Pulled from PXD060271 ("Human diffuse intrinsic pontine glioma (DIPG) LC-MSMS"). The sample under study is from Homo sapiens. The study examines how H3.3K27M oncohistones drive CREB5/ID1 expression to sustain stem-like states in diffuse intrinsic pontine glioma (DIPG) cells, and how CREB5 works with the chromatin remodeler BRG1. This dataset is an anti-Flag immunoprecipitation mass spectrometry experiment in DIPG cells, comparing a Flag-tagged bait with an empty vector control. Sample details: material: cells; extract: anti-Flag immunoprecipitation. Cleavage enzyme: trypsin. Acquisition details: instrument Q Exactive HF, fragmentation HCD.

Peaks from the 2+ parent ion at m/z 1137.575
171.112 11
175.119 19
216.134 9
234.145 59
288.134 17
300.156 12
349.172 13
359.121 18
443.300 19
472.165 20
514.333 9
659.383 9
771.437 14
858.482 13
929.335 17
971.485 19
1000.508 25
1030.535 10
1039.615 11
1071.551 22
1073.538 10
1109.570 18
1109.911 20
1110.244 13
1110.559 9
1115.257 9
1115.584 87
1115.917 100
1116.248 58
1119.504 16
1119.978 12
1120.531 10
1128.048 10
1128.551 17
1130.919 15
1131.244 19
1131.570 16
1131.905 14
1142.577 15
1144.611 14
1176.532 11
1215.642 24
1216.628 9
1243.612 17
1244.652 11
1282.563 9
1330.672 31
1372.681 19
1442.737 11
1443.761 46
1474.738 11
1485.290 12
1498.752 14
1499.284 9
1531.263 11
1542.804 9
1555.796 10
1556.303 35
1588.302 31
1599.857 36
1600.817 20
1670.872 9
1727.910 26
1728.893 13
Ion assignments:
y1+ 175.119
y7+ 659.383
y9+ 858.482
y12+ 1144.611
y13+ 1215.642
y14+ 1330.672
y15+ 1443.761
y16+ 1542.804
y17+ 1599.857
y18+ 1670.872
y19+ 1727.910
b2+ 288.134
precursor-H2O++ 1128.551
int LDA 300.156
Likeliest peptide: TWMQGAGVLDANTAAQSGVGLAR
Match probability: 99%
Also possible: none
Modified residues: none
Bond coverage: 12 of 22
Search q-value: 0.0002
Protein: Transcription factor COE1 (EBF1, Q9UH73)
Protein's organism: Homo sapiens
Measured neutral mass: 2273.135 Da